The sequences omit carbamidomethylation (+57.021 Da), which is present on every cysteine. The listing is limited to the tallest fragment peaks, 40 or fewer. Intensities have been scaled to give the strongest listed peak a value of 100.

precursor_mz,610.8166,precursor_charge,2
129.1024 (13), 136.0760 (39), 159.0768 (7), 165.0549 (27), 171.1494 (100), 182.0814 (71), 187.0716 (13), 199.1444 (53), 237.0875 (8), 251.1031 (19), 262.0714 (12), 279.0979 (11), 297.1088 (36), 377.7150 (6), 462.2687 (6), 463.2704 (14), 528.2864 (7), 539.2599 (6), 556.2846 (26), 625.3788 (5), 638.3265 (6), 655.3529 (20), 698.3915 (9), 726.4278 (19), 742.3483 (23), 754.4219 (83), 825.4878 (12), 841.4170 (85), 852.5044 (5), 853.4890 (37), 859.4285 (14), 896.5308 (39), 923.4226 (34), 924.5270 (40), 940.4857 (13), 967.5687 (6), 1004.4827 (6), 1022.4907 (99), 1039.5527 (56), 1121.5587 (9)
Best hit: VVVGRNEVADY
Est. probability: 99%
Also possible: none found
Calculated mass: 1219.6197 Da
Share of listed intensity explained: 70%
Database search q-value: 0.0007
Species: Caenorhabditis elegans
Stretches of unproven order: G4-N6
Peak labels:
* 171.1494 = a2
* 1022.4907 = y9
* 754.4219 = b7
* 182.0814 = y1
* 1039.5527 = b10
* 199.1444 = b2
* 924.5270 = b9
* 896.5308 = a9
* 136.0760 = Imm-Y
* 853.4890 = b8
* 297.1088 = y2
* 923.4226 = y8
* 726.4278 = a7
* 187.0716 = AD internal
* 279.0979 = y2-H2O
* 1121.5587 = y10
* 159.0768 = AD-CO internal
* 377.7150 = b7++
* 1004.4827 = y9-H2O
* 625.3788 = b6

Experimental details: Species: Caenorhabditis elegans. Experimental condition: strain: syp-4::ha(ie29); gfp::cosa-1(meIs8); genotype: HA-tagged SYP-4, GFP-tagged COSA-1; material: meiotic nuclei from germline; time: young adult (48 hours after L1); medium: peptone-enriched nematode growth medium with E. coli OP50; treatment: bait: anti-HA antibody (SYP-4::HA); extract: anti-HA immunoprecipitation, in-gel digestion. Proteolysis: chymotrypsin.